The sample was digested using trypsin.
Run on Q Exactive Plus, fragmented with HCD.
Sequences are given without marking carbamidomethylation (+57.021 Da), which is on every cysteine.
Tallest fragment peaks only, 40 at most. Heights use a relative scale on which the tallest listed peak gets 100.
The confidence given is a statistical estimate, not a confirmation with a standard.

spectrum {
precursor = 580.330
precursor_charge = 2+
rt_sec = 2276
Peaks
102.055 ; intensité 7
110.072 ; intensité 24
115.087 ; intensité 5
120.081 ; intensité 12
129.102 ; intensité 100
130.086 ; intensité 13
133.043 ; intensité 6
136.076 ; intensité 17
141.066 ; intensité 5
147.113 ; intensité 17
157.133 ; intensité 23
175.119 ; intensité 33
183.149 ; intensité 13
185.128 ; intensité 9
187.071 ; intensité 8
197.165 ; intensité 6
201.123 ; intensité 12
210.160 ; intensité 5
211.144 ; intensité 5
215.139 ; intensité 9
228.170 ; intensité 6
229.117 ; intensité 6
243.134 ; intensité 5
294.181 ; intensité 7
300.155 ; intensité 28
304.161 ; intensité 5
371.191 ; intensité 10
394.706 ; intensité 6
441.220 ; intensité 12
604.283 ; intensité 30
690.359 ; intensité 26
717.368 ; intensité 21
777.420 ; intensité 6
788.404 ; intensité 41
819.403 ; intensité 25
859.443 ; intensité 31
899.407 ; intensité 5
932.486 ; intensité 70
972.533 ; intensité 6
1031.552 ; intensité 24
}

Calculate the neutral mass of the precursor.
Mass (neutral) 1158.645 Da, computed as (m/z − 1.00728) × 2.

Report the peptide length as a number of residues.
Number of residues: 10.

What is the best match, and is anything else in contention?
KVLEGMEVVR, probability 99%

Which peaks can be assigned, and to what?
175.119 (y1), 690.359 (y6), 819.403 (y7), 932.486 (y8), 1031.552 (y9), 228.170 (b2), 210.160 (b2-H2O), 211.144 (b2-NH3), 300.155 (internal LEG), 102.055 (E immonium)

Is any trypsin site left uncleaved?
Missed after K1; count 1.

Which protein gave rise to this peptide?
Peptidyl-prolyl cis-trans isomerase B (PPIB, P23284), residues 171 to 180.

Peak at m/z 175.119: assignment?
The ion at m/z 175.119 is y1, corresponding to the last residue (R), charge 1+.

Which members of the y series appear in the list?
y1, y6, y7, y8 and y9.